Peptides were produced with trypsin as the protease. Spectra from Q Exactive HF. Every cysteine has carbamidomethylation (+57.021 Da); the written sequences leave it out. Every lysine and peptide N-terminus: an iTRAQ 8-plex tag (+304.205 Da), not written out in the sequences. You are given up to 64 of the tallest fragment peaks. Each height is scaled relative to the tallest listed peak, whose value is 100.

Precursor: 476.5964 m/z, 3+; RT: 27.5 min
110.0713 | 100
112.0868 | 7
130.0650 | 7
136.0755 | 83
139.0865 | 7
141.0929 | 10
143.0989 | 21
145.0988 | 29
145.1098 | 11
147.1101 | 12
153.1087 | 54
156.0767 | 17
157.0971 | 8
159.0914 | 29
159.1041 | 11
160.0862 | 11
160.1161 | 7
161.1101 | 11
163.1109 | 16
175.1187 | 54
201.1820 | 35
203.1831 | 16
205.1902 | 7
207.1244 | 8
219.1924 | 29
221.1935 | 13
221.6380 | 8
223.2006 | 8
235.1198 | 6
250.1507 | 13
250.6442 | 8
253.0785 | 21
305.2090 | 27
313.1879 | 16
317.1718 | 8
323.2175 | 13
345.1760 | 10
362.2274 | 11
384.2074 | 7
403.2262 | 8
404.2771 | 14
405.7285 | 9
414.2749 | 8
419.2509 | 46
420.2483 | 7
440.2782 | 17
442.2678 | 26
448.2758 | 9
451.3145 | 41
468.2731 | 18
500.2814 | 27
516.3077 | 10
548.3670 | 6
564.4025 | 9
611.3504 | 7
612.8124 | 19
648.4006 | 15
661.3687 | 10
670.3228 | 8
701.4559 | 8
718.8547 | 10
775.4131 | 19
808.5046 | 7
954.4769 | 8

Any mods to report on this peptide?
No, there is none to report.

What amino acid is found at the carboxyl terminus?
R (arginine).

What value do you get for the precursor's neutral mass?
The calculation (m/z − 1.00728) × 3 returns 1426.767 Da.

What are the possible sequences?
NPHNIEMIR, 95%

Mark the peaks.
y1 at 175.1187, y5 at 661.3687, y6 at 775.4131, b1 at 419.2509, b2 at 516.3077, b4²⁺ at 384.2074, immonium H at 110.0713, immonium R-NH3 at 112.0868